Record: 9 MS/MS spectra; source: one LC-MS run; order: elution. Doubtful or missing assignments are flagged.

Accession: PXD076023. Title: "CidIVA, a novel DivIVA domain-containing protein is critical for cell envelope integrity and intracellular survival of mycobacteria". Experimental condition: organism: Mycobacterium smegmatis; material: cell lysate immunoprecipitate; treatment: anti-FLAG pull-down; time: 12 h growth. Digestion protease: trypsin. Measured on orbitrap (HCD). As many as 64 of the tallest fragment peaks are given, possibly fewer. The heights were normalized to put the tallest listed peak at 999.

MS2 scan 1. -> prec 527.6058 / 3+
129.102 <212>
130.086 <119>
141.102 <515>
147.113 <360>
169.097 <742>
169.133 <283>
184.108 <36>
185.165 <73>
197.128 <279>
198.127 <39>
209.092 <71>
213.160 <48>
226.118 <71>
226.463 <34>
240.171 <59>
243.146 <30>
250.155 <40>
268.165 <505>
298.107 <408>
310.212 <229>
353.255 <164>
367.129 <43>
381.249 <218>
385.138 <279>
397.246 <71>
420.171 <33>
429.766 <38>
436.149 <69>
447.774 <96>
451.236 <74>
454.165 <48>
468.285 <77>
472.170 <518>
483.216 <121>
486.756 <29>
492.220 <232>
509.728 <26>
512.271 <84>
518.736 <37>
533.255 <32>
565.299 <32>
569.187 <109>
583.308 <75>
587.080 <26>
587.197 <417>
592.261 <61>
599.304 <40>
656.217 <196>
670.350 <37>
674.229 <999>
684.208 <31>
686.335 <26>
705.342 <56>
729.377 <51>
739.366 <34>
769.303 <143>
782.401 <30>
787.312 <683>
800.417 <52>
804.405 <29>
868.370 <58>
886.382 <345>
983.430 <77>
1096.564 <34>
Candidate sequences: none found
Precursor neutral mass: 1579.796 Da

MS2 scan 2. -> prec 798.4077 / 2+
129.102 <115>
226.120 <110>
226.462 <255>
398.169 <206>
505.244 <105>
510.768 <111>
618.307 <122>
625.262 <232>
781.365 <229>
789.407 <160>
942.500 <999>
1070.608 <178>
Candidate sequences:
1) GPDQQKPAGVLSGGER (0.90)
Modifications: none
Monoisotopic mass: 1594.8063 Da
Bonds covered: 4 of 15
Precursor neutral mass: 1594.801 Da
Order not fixed by the main ion series: G1-Q4, P7-L11, S12-R16
Ions assigned: 226.120 = PAG internal | 398.169 = b_4 | 505.244 = y_5 | 789.407 = p-H2O 2+ | 942.500 = y_10 | 1070.608 = y_11

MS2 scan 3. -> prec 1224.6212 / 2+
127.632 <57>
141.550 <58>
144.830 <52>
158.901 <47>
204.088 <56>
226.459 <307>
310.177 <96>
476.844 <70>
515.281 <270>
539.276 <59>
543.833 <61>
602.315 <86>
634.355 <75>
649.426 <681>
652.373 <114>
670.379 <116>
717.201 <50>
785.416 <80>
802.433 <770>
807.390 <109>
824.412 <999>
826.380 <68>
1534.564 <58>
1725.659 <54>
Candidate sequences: no confident match
Precursor neutral mass: 2447.228 Da

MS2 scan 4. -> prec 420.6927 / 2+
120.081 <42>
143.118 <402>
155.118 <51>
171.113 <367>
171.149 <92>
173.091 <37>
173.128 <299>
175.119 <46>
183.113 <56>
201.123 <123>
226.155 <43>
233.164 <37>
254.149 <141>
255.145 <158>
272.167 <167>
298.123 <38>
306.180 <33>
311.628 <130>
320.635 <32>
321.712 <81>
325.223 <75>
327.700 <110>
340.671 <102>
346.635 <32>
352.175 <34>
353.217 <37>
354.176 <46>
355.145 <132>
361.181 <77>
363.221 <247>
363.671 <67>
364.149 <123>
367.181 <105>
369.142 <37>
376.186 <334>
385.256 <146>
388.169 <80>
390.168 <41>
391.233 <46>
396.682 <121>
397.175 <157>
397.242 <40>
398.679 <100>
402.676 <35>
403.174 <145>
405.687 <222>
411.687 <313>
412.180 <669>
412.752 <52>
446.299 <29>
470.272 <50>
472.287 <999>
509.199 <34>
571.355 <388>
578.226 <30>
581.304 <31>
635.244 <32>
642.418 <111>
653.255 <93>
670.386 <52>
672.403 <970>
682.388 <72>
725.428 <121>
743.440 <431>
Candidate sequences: unidentified
Precursor neutral mass: 839.371 Da

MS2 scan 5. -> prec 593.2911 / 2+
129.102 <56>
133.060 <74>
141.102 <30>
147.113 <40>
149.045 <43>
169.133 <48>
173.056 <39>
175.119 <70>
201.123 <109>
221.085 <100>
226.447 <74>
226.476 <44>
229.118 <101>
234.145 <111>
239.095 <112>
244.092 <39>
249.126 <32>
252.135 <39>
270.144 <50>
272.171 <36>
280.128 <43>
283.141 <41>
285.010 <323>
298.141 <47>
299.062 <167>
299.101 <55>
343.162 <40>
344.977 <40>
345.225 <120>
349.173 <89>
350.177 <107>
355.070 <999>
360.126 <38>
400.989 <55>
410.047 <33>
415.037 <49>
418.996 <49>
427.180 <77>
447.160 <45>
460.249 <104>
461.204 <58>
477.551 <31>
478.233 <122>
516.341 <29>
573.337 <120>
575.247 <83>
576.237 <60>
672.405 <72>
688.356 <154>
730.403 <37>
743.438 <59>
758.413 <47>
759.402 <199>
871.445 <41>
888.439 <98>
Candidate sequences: no confident match
Precursor neutral mass: 1184.568 Da

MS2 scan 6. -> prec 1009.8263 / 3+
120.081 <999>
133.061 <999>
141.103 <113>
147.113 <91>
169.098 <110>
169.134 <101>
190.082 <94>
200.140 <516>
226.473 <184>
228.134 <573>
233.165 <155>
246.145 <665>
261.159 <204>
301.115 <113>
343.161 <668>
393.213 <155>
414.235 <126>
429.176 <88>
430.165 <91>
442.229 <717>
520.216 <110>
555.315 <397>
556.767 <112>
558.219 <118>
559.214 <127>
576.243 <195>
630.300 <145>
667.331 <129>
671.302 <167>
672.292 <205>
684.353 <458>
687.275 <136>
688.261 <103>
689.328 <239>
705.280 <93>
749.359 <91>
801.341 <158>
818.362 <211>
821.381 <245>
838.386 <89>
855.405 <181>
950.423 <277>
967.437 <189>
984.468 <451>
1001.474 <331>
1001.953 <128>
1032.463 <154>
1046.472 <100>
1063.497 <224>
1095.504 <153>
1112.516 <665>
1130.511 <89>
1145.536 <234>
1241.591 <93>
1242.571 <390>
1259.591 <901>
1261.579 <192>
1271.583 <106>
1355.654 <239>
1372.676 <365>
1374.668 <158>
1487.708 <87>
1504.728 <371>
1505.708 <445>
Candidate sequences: unassigned
Precursor neutral mass: 3026.457 Da

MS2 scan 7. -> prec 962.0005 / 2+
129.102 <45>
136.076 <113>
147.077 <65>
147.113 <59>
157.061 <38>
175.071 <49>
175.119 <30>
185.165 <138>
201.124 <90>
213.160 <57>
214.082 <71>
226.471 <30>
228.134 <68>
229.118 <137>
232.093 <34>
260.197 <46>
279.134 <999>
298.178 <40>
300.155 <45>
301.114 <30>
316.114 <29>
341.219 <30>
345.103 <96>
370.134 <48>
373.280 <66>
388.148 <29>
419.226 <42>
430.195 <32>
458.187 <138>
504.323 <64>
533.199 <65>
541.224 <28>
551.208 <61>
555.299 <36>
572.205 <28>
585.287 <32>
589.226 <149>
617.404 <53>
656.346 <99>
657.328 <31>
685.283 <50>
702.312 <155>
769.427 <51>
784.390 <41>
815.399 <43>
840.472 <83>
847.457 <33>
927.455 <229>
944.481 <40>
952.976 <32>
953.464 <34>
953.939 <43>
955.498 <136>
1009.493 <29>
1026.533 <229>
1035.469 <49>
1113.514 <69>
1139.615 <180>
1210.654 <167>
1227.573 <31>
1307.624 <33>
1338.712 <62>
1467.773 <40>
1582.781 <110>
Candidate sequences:
1) GGLIDEQALADAITSGHVR (0.99)
Modifications: none
Monoisotopic mass: 1921.9858 Da
Bonds covered: 12 of 18
Precursor neutral mass: 1921.986 Da
Order not fixed by the main ion series: G1-L3, D5-E6, S15-V18
Ions assigned: 175.119 = y_1 | 228.134 = b_3 | 300.155 = LAD internal | 341.219 = b_4 | 555.299 = y_5 | 585.287 = b_6 | 656.346 = y_6 | 769.427 = y_7 | 784.390 = b_8 | 840.472 = y_8 | 955.498 = y_9 | 1026.533 = y_10 | 1139.615 = y_11 | 1210.654 = y_12 | 1338.712 = y_13 | 1582.781 = y_15

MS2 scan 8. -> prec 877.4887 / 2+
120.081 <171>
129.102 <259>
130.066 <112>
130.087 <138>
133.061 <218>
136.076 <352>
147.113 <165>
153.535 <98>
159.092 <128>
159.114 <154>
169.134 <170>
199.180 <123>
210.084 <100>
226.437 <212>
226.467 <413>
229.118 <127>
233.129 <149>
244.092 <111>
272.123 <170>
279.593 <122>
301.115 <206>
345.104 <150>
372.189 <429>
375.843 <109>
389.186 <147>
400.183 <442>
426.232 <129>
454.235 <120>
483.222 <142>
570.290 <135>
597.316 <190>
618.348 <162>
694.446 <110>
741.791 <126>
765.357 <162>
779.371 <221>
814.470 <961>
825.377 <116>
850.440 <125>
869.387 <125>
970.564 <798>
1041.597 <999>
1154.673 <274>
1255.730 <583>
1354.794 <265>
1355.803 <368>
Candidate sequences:
1) GADGVVTIAGVPVTDLAAK (0.99)
Modifications: none
Monoisotopic mass: 1752.9622 Da
Bonds covered: 10 of 18
Precursor neutral mass: 1752.963 Da
Order not fixed by the main ion series: G1-D3, G10-V11, P12-V13, T14-A18
Ions assigned: 129.102 = y_1-H2O | 130.087 = y_1-NH3 | 147.113 = y_1 | 229.118 = DL internal | 244.092 = b_3 | 272.123 = DGV internal | 301.115 = b_4 | 372.189 = a_5 | 400.183 = b_5 | 618.348 = y_6 | 814.470 = y_8 | 970.564 = y_10 | 1041.597 = y_11 | 1154.673 = y_12 | 1255.730 = y_13 | 1354.794 = y_14 | 1355.803 = y_14 13C

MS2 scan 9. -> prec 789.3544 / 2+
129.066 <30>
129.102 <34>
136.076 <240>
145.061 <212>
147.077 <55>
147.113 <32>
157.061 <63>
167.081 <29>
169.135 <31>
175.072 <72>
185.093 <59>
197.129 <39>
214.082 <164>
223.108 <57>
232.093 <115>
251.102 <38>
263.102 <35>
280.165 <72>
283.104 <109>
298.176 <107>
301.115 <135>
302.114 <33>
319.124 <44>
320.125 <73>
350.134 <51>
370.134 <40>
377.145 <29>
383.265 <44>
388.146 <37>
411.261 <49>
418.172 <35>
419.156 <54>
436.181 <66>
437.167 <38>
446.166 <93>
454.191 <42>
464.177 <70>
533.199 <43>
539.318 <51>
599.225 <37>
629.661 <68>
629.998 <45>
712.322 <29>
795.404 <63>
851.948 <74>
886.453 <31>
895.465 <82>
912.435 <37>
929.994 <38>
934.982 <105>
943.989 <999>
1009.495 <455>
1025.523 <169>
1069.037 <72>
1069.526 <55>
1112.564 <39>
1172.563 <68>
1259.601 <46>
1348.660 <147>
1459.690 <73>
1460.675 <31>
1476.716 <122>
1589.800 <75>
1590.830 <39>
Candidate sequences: unassigned
Precursor neutral mass: 1576.694 Da